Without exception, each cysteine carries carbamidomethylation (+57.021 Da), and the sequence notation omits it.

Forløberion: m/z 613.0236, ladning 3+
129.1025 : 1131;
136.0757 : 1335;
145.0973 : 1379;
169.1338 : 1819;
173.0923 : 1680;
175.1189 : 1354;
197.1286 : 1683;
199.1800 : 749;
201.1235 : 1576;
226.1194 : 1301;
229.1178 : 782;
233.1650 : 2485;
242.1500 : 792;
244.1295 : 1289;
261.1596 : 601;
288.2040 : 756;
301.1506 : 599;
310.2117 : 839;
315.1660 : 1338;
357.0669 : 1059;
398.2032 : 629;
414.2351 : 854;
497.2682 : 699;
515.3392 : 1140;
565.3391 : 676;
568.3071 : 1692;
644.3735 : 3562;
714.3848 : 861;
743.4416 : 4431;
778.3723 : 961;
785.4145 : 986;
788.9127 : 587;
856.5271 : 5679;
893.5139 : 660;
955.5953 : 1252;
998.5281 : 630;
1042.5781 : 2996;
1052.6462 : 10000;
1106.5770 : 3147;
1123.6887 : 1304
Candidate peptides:
1) TAAAVTAQAPVLVENLLR, 0.99
Monoisotopic mass: 1836.0469 Da; Precursor mass error: +1.1 ppm; Intensity explained: 72%; Bonds covered: 12 of 17; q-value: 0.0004; Observed mass: 1836.049 Da; Stretches of unproven order: T1-A2, T6-Q8, E14-L16
Explained peaks: a2+ 145.0973, internal PV-CO 169.1338, b2+ 173.0923, y1+ 175.1189, internal PV 197.1286, internal VT 201.1235, b3-H2O+ 226.1194, internal VE 229.1178, internal AAV 242.1500, b3+ 244.1295, y2+ 288.2040, internal TAQ 301.1506, internal PVL 310.2117, b4+ 315.1660, b5+ 414.2351, b6-H2O+ 497.2682, b7-H2O+ 568.3071, y5+ 644.3735, b8+ 714.3848, y6+ 743.4416, b9+ 785.4145, y7+ 856.5271, y8+ 955.5953, y9+ 1052.6462, y10+ 1123.6887

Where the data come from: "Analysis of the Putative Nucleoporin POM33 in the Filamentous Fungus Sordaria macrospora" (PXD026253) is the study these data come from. Species sampled: Sordaria macrospora. Sample conditions: material: mycelium; medium: biomalt maize medium (BMM), liquid; time: 3 days growth; extract: anti-TagRFP-T pulldown, in-gel tryptic digest. The digest was prepared with trypsin. The instrument was Q Exactive HF. Fragments with a clear isotope pattern were recalculated as singly charged ions.